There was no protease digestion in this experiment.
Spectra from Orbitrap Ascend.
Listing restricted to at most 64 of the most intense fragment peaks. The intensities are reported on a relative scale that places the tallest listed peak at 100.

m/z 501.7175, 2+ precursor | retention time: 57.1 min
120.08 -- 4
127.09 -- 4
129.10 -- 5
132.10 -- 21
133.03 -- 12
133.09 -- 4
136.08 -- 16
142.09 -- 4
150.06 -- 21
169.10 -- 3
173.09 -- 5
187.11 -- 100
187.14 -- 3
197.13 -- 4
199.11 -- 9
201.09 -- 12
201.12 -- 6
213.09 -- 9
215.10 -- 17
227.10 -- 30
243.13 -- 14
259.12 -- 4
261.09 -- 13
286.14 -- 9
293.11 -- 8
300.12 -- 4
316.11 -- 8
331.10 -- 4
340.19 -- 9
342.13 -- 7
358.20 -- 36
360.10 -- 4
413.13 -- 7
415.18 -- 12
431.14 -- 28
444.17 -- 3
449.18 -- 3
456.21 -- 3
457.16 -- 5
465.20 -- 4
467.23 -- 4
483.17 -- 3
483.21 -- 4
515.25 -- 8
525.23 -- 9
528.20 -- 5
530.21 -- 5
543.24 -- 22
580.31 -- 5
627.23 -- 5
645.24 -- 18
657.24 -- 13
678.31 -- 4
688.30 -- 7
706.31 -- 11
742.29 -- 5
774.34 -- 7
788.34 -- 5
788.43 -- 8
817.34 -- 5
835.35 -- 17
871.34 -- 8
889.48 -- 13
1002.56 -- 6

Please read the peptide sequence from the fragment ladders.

Precursor at m/z 501.7175 and 2+, hence neutral mass 1001.420 Da.

y series, C-terminal residue first, counted from water plus a proton (19.018):
y1 132.10: +113.08 = L/I
y3 358.20: +226.10 = a gap that could be E + P
y? 788.34: +430.14 = an open gap
Gap between the last y ion and the whole peptide (MH+): 214.09 = a gap that could be D + V

b ladder from the N-terminus, baseline proton = 1.007:
b2 215.10: +214.09 = a gap that could be D + V
b3 286.14: +71.04 = A
b4 415.18: +129.04 = E
b5 530.21: +115.03 = D
b6 645.24: +115.03 = D
b7 742.29: +97.05 = P
b8 871.34: +129.05 = E
Final b -> MH+ less water: 113.08 = L/I

These singly charged ions give only part of the sequence: [gap 214.09]AEDDPEL. Each L may be isoleucine.

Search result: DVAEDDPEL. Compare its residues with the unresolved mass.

214.09: DV, 214.095 by calculation
Peptide mass: 1001.419 Da (calculated).

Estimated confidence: high
Assignments:
132.10  y1
187.11  a2
215.10  b2
243.13  y2-H2O
286.14  b3
316.11  int(AED)
340.19  y3-H2O
342.13  int(DPE)
358.20  y3
360.10  int(EDD)
415.18  b4
431.14  int(AEDD)
457.16  int(EDDP)
530.21  b5
627.23  b6-H2O
645.24  b6
742.29  b7
788.34  y7
871.34  b8